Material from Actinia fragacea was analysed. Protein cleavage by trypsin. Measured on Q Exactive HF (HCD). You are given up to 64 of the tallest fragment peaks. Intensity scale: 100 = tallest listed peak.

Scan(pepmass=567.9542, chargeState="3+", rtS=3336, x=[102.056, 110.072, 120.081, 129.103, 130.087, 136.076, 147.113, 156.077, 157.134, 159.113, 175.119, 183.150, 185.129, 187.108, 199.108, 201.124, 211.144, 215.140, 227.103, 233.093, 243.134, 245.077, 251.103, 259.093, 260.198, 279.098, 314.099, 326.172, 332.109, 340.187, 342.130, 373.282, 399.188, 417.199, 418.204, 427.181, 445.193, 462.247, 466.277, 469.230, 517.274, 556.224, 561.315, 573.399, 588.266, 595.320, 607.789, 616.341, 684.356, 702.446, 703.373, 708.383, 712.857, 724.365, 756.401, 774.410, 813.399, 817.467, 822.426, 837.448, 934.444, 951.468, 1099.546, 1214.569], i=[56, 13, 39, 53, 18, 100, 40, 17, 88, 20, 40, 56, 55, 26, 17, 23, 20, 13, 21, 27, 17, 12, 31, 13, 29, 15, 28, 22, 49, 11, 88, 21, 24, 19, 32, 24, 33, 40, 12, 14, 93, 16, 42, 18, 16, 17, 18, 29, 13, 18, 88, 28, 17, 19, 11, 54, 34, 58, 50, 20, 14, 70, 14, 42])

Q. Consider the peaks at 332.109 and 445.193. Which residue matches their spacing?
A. The gap equals 113.084 and corresponds to leucine or isoleucine (L/I), which has a residue mass of 113.084.

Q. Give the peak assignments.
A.
- y1, 147.113
- y2, 260.198
- y3, 373.282
- y5, 573.399
- y6, 702.446
- y7, 817.467
- b3, 332.109
- b4, 445.193
- y1-18, 129.103
- y1-17, 130.087
- b3-18, 314.099
- b4-18, 427.181
- a1, 102.056
- a4, 417.199

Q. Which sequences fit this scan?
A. ESDIPEDVDETVIIK
Confidence in the match: 99%

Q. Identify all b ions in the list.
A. b3 and b4.

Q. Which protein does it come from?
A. Alpha-adducin-like (LOC116296815, A0A6P8HWJ8, Actinia tenebrosa), residues 434 to 448.